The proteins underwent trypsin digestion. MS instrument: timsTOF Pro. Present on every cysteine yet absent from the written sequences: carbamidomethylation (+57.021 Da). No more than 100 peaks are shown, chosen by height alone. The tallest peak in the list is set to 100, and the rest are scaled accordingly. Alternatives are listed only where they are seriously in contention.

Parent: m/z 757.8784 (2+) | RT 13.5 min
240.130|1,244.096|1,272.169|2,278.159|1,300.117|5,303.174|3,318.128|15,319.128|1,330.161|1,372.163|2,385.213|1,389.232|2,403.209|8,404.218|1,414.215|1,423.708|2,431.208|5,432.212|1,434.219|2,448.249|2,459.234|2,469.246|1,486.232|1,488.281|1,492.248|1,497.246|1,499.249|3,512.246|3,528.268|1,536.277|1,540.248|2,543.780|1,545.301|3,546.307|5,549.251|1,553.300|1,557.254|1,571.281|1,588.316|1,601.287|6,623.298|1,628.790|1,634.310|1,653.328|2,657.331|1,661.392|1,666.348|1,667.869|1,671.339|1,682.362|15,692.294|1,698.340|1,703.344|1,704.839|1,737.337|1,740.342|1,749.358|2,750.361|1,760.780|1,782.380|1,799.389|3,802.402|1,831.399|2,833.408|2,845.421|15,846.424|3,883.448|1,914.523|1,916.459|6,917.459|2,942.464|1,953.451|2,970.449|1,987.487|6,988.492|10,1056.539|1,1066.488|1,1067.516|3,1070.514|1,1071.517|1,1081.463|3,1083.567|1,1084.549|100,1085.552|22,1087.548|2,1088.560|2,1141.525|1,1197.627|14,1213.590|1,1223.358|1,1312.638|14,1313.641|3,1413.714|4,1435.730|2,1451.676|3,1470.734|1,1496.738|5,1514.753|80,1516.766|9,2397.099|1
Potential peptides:
#1 TTDLPAAYHIEQR | 99%
Mass error: -6.8 ppm
Share of listed intensity explained: 72%
Bond coverage: 11 of 12
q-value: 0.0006
Specificity: one end was not made by the enzyme
Residues whose order the peaks leave open: Q12-R13
Matched peaks: 1084.549: y9; 1514.753: parent; 1085.552: y9 isotope; 318.128: b3; 682.362: y5; 845.421: y6; 1197.627: y10; 1312.638: y11; 916.459: y7; 987.487: y8; 300.117: b3-18; 431.208: b4; 1413.714: y12; 846.424: y6 isotope; 545.301: y4; 303.174: y2; 1313.641: y11 isotope; 1067.516: y9-17; 833.408: b8; 749.358: parent-17(2+); 917.459: y7 isotope; 372.163: int AYH; 698.340: y12-18(2+); 319.128: b3 isotope; 1083.567: b10; 528.268: b5; 942.464: a9; 970.449: b9; 414.215: y3-18; 432.212: b4 isotope